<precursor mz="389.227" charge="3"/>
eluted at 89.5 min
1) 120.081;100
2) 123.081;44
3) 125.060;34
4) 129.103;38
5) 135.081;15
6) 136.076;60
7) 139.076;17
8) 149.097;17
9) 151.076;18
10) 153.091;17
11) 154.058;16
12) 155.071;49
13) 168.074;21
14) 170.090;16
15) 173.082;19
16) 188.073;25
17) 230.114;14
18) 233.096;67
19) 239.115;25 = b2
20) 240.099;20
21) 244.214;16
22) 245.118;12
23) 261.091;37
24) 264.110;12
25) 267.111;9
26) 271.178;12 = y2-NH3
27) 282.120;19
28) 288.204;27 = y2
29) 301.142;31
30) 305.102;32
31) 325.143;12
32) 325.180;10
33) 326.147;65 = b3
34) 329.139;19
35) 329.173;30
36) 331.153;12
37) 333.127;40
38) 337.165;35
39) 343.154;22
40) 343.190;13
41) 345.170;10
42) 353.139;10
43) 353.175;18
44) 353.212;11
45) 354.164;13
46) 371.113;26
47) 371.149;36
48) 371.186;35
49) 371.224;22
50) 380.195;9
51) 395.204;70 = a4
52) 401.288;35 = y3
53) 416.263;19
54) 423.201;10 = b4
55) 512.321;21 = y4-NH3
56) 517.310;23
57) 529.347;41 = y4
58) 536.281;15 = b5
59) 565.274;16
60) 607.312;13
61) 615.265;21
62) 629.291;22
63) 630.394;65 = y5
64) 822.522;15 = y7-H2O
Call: HTSPLTQIRL - 99%
Modifications: none
Molecular formula: C51H88N16O15
Theoretical neutral mass: 1164.6615 Da
Explained intensity: 24%
Precursor neutral mass: 1164.659 Da

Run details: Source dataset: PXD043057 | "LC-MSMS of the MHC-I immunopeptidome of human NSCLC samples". Origin (species): Homo sapiens. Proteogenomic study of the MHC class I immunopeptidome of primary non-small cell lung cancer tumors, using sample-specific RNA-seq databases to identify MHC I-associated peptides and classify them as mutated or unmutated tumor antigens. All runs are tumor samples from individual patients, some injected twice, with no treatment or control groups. Frozen tumor tissue homogenized in CHAPS lysis buffer; MHC I complexes immunoprecipitated with W6/32 antibody beads, acid-eluted, peptides desalted on C18 stage tips; label-free nanoLC-MS/MS (C18, positive mode) on Q Exactive HF or Orbitrap Exploris 480. Enzyme: none (no digestion step).